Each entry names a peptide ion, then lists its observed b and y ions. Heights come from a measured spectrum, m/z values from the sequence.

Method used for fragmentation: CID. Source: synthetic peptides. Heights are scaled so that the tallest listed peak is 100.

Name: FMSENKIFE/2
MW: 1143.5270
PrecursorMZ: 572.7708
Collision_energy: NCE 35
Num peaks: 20
279.1162 18 b2
295.1288 36 y2
366.1482 3 b3
369.1680 1 b6(2+)
390.2003 1 y6(2+)
408.2129 2 y3
425.7100 2 b7(2+)
433.7163 3 y7(2+)
495.1908 3 b4
499.2366 14 y8(2+)
499.2442 14 b8(2+)
536.3079 3 y4
609.2337 1 b5
650.3508 8 y5
737.3287 8 b6
779.3934 7 y6
850.4128 57 b7
866.4254 100 y7
997.4659 39 y8
997.4811 39 b8

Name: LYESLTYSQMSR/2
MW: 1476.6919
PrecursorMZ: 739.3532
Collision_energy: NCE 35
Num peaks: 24
262.1510 8 y2
277.1547 12 b2
393.1915 14 y3
406.1973 10 b3
436.7002 1 y7(2+)
493.2293 6 b4
493.2422 6 y8(2+)
521.2501 23 y4
601.2795 10 y10(2+)
606.3134 23 b5
608.2820 59 y5
682.8112 6 y11(2+)
707.3610 34 b6
771.3454 53 y6
870.4244 15 b7
872.3931 100 y7
957.4564 7 b8
985.4772 17 y8
1072.5092 29 y9
1085.5150 9 b9
1201.5518 25 y10
1216.5554 11 b10
1303.5875 6 b11
1364.6151 1 y11

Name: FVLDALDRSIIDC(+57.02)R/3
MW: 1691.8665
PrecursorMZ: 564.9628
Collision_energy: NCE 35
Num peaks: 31
168.0784 1 y2(2+)
175.1190 2 y1
247.1441 12 b2
282.1339 2 y4(2+)
335.1496 24 y2
338.6760 2 y5(2+)
360.2282 2 b3
382.1920 1 y6(2+)
450.1765 6 y3
460.2426 3 y7(2+)
465.7558 5 b8(2+)
475.2551 18 b4
509.2718 8 b9(2+)
517.7560 6 y8(2+)
546.2922 38 b5
574.2980 7 y9(2+)
609.8166 5 y10(2+)
622.3559 4 b11(2+)
659.3763 2 b6
667.3301 21 y11(2+)
676.3447 3 y5
679.8694 3 b12(2+)
723.8721 100 y12(2+)
759.8847 1 b13(2+)
763.3767 3 y6
773.4063 5 y13(2+)
774.4033 2 b7
919.4778 1 y7
930.5043 1 b8
1017.5364 2 b9
1130.6205 1 b10